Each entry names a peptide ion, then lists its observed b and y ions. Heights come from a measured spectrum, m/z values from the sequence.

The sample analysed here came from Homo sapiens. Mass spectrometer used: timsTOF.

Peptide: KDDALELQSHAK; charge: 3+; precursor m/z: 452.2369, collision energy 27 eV
683.383 100.0 [y6+]
543.277 99.3 [b5+]
463.259 79.9 [y8++]
570.299 57.6 [y5+]
355.209 55.6 [y3+]
672.320 53.5 [b6+]
342.195 47.2 [y6++]
785.404 47.2 [b7+]
430.193 42.4 [b4+]
812.426 40.3 [y7+]
442.241 34.0 [y4+]

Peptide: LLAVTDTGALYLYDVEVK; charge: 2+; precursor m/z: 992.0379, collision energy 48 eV
842.462 100.0 [b9+]
1586.795 85.4 [y14+]
752.383 72.8 [y6+]
298.213 66.0 [b3+]
865.467 58.3 [y7+]
1485.747 57.3 [y13+]
375.224 48.5 [y3+]
589.319 47.6 [y5+]
1028.530 42.7 [y8+]
955.546 38.8 [b10+]
474.292 27.2 [y4+]
397.281 24.3 [b4+]
714.403 10.7 [b7+]
498.329 8.7 [b5+]

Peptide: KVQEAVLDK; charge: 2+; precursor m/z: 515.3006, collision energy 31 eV
655.377 100.0 [b6+]
802.430 95.1 [y7+]
901.499 84.0 [y8+]
883.488 70.8 [b8+]
485.272 54.2 [b4+]
262.140 44.4 [y2+]
375.224 42.4 [y3+]
474.292 41.0 [y4+]
556.309 41.0 [b5+]
545.329 39.6 [y5+]
674.372 34.0 [y6+]
768.461 27.1 [b7+]

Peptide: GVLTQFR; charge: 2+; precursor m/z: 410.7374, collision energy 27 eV
450.246 100.0 [y3+]
664.378 89.0 [y5+]
551.294 61.7 [y4+]
322.187 48.0 [y2+]
646.356 33.8 [b6+]

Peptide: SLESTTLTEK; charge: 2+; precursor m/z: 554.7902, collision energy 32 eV
908.457 100.0 [y8+]
779.415 57.4 [y7+]
591.335 56.3 [y5+]
692.383 54.2 [y6+]
377.203 53.8 [y3+]
490.287 31.1 [y4+]
417.198 30.0 [b4+]
330.166 29.2 [b3+]
619.293 26.0 [b6+]
518.246 7.9 [b5+]

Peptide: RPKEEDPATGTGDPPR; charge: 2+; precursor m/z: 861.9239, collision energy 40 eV
369.224 100.0 [y3+]
1354.623 77.1 [b13+]
852.421 68.6 [b7+]
755.368 56.2 [b6+]
968.480 41.9 [y10+]

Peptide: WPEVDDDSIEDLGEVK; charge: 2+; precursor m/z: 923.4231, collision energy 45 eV
545.329 100.0 [y5+]
284.139 70.5 [b2+]
413.182 59.7 [b3+]
857.331 52.3 [b7+]
375.224 49.4 [y3+]
789.399 49.4 [y7+]
1104.542 47.7 [y10+]
246.181 43.2 [y2+]
512.250 41.5 [b4+]
432.245 40.9 [y4+]
989.515 39.8 [y9+]
627.277 37.5 [b5+]
660.356 36.4 [y6+]
902.483 35.8 [y8+]
1219.569 35.2 [y11+]
1301.517 28.4 [b11+]
1334.596 27.3 [y12+]
1057.447 19.9 [b9+]
1659.760 17.0 [y15+]
944.363 11.9 [b8+]
1562.707 11.9 [y14+]
742.304 11.4 [b6+]
1433.664 6.2 [y13+]

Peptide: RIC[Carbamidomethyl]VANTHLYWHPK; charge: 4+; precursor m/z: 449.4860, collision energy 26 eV
430.223 100.0 [b3+]
365.687 45.7 [y5++]
284.156 37.9 [y4++]
529.292 37.2 [b4+]
490.759 35.3 [y7++]
244.166 33.4 [y2+]
633.823 32.3 [y10++]
683.357 31.2 [y11++]
541.283 30.1 [y8++]
843.451 28.2 [y6+]
815.419 27.5 [b7+]
533.285 23.0 [b9++]
567.304 20.1 [y4+]
1081.558 19.7 [y8+]
730.367 18.2 [y5+]
600.329 16.4 [b5+]
381.224 15.6 [y3+]
714.372 8.9 [b6+]
598.304 4.1 [y9++]
270.192 3.7 [b2+]

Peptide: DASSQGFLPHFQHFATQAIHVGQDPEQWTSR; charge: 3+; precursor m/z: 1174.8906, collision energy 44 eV
1187.548 100.0 [b11+]
903.432 68.8 [y7+]
1018.459 68.8 [y8+]
1111.032 58.4 [b20++]
1302.607 57.1 [y11+]
806.368 40.3 [b8+]
1439.666 11.7 [y12+]

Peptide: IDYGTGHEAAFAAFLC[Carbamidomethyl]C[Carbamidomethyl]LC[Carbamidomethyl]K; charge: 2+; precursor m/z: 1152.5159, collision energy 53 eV
580.258 100.0 [y4+]
1142.516 83.7 [y9+]
944.411 59.0 [b9+]
1071.478 50.4 [y8+]
873.374 47.0 [b8+]
1304.591 45.3 [b13+]
744.331 35.9 [b7+]
307.143 29.9 [y2+]
420.228 27.3 [y3+]
1000.441 27.3 [y7+]
1431.658 23.9 [y12+]
1015.448 17.9 [b10+]
1451.659 17.1 [b14+]
740.289 7.7 [y5+]

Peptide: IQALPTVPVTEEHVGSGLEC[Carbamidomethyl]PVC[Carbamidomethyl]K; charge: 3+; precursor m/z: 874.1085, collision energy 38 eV
426.271 100.0 [b4+]
313.187 98.3 [b3+]
1098.027 96.3 [y20++]
949.443 36.8 [y17++]
736.337 33.8 [y13++]
242.150 29.1 [b2+]
671.816 24.0 [y12++]
900.916 24.0 [y16++]
1106.497 24.0 [y10+]
1154.569 24.0 [y21++]
663.295 23.6 [y5+]
307.143 22.0 [y2+]
1049.475 19.6 [y9+]
503.265 18.6 [y4+]
1190.088 18.6 [y22++]
723.440 18.2 [b7+]
998.977 15.9 [y18++]
1049.501 15.9 [y19++]
708.380 13.9 [b13++]
1205.565 11.5 [y11+]
820.493 9.1 [b8+]
792.338 4.4 [y6+]